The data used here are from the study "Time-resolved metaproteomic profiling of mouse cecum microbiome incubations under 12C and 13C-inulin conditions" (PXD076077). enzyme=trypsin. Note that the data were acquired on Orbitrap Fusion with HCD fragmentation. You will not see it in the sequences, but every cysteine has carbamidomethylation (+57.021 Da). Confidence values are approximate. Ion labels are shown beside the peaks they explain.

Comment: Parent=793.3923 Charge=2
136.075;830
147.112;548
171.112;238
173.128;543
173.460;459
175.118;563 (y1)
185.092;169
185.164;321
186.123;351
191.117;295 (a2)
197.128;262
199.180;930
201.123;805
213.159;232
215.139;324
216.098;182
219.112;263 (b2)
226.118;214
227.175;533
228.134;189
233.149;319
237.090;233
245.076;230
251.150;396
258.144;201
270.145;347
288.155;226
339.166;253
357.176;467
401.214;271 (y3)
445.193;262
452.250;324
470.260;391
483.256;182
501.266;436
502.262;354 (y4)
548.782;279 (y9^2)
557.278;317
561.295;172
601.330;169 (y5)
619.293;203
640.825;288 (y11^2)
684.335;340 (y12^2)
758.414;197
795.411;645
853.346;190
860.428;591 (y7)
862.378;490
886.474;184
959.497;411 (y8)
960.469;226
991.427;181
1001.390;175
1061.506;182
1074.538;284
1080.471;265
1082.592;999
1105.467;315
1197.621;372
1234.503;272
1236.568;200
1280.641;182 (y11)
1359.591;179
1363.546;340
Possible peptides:
1. AFSPSHVCVVTPER: 0.99
PTMs: only the fixed ones
Formula: C69H108N20O21S
Calculated monoisotopic mass: 1584.7719 Da
Matched intensity: 18%